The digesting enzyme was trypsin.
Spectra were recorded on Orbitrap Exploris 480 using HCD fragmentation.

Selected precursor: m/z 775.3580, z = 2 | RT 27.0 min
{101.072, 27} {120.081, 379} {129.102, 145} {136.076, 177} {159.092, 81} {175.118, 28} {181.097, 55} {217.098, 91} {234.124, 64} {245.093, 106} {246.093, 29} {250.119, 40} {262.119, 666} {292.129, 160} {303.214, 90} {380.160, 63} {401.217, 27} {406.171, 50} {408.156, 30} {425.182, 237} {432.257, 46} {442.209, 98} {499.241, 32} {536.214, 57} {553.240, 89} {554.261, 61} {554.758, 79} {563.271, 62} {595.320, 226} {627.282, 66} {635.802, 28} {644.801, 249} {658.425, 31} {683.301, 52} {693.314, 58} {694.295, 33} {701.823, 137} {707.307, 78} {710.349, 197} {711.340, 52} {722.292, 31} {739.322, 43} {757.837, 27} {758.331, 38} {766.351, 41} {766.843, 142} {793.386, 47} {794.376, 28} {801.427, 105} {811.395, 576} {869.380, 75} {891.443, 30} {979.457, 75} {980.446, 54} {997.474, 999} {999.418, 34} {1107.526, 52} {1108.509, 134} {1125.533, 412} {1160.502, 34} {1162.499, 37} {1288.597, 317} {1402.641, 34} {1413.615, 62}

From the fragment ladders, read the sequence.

In neutral form, the 2+ precursor at m/z 775.3580 has a mass of 1548.701 Da.

Reading the y ions from the C-terminus, with water plus a proton (19.018) as the start:
y2 303.214: +284.196 = a gap, perhaps K + R
y3 432.257: +129.043 = E
y4 595.320: +163.063 = Y
y5 710.349: +115.029 = D
y6 811.395: +101.046 = T
y7 997.474: +186.079 = W
y8 1125.533: +128.059 = Q
y9 1288.597: +163.064 = Y
y10 1402.641: +114.044 = N
Going from the last y ion to the whole peptide (MH+): 147.07 = F

b-ion series, N-terminus onward, starting at 1.007 (a proton):
b2 262.119: +261.112 = a gap, perhaps F + N
b3 425.182: +163.063 = Y
b4 553.240: +128.058 = Q
b5 739.322: +186.082 = W

These steps get as far as FNYQWTDYE{284.196}, leaving the gaps open.

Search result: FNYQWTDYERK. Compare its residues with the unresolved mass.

284.196 = RK (calculated 284.196)
The peptide's calculated mass is 1548.700 Da.

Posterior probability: 99%
Annotated peaks:
101.072	Imm-Q
120.081	Imm-F
129.102	y1-H2O
136.076	Imm-Y
159.092	Imm-W
234.124	a2
245.093	b2-NH3
262.119	b2
292.129	int. YQ
303.214	y2
406.171	int. NYQ
408.156	b3-NH3
425.182	b3
432.257	y3
499.241	y7²⁺
536.214	b4-NH3
553.240	b4
554.261	y8-H2O²⁺
554.758	y8-NH3²⁺
563.271	y8²⁺
595.320	y4
635.802	y9-H2O²⁺
644.801	y9²⁺
693.314	y5-NH3
701.823	y10²⁺
710.349	y5
722.292	b5-NH3
739.322	b5
766.351	precursor-H2O²⁺
766.843	precursor-NH3²⁺
793.386	y6-H2O
811.395	y6
979.457	y7-H2O
980.446	y7-NH3
997.474	y7
1107.526	y8-H2O
1108.509	y8-NH3
1125.533	y8
1288.597	y9
1402.641	y10